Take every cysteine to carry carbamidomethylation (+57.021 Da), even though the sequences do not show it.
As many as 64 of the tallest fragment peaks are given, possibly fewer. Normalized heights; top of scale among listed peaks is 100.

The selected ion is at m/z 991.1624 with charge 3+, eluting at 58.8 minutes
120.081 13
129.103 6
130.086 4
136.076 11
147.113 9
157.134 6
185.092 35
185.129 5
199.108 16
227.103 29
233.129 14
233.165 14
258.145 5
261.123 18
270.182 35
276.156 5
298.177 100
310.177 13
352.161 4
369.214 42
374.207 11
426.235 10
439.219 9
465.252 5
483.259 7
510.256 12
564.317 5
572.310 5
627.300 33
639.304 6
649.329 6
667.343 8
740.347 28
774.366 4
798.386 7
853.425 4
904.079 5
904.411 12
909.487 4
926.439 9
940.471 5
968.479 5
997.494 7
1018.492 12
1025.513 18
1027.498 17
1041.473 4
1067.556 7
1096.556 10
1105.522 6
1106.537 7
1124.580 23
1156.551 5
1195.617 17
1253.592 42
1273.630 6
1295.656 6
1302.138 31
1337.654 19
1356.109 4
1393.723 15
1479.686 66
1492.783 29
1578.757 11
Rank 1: [Acetyl]-AALAGGTTMIIDHVVPEPESSLTEAYEK
Posterior probability: 99%
Modified residues: acetylation on the N-terminus
Elemental formula: C130H207N31O46S
Calculated monoisotopic mass: 2970.4532 Da
Precursor mass error: +4.1 ppm
Share of listed intensity explained: 73%
Bond coverage: 18 of 27
Taxon: Homo sapiens
Neutral mass: 2970.465 Da
Residues the ladder does not order: A1-A2, T7-V14, P16-E17
Peak identities:
120.081 13 ?
129.103 6 y1-H2O
130.086 4 y1-NH3
136.076 11 immonium Y
147.113 9 y1
157.134 6 int. AL-CO
185.092 35 b2
185.129 5 int. AL
199.108 16 int. PE-CO
227.103 29 int. PE
233.129 14 ?
233.165 14 ?
258.145 5 y2-H2O
261.123 18 ?
270.182 35 a3
276.156 5 y2
298.177 100 b3
310.177 13 ?
352.161 4 int. DHV
369.214 42 b4
374.207 11 ?
426.235 10 b5
439.219 9 y3
465.252 5 b6-H2O
483.259 7 b6
510.256 12 y4
564.317 5 ?
572.310 5 ?
627.300 33 y11^2
639.304 6 y5
649.329 6 ?
667.343 8 b8-H2O
740.347 28 y6
774.366 4 ?
798.386 7 b9-H2O
853.425 4 y7
904.079 5 ?
904.411 12 ?
909.487 4 ?
926.439 9 ?
940.471 5 y8
968.479 5 ?
997.494 7 ?
1018.492 12 ?
1025.513 18 ?
1027.498 17 y9
1041.473 4 ?
1067.556 7 ?
1096.556 10 ?
1105.522 6 ?
1106.537 7 ?
1124.580 23 ?
1156.551 5 y10
1195.617 17 ?
1253.592 42 y11
1273.630 6 y23^2
1295.656 6 ?
1302.138 31 y24^2
1337.654 19 y25^2
1356.109 4 ?
1393.723 15 b14
1479.686 66 y13
1492.783 29 b15
1578.757 11 y14

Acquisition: This sample is of Homo sapiens origin. The peptides come from proteins digested with trypsin. Fragmentation was done with HCD.